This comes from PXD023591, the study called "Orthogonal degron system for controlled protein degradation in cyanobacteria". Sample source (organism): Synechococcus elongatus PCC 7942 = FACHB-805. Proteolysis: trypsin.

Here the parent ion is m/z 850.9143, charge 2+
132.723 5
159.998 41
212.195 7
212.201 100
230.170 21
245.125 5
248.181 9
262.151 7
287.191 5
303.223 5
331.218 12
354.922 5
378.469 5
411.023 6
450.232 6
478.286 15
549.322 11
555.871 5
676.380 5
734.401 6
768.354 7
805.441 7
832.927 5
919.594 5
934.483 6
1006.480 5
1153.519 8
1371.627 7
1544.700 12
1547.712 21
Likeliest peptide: [TMT6plex]-TFAGQAETSETSSR
Match probability: 99%
Runners-up: none
Formula: C67[13C]4H114N19[15N]O28
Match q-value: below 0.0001
Protein: Uncharacterized protein (Synpcc7942_0843, Q31PZ5)
Protein positions: 111-124
Neutral mass: 1699.814 Da
Residues the ladder does not order: G4-Q5, T8-E10, T11-S12, S13-R14
Labelled peaks: 262.15 y2 | 450.23 y4 | 331.22 b1 | 478.29 b2 | 549.32 b3 | 734.40 b5 | 805.44 b6 | 934.48 b7 | 245.13 y2-NH3 | 303.22 a1 | 230.17 whole tag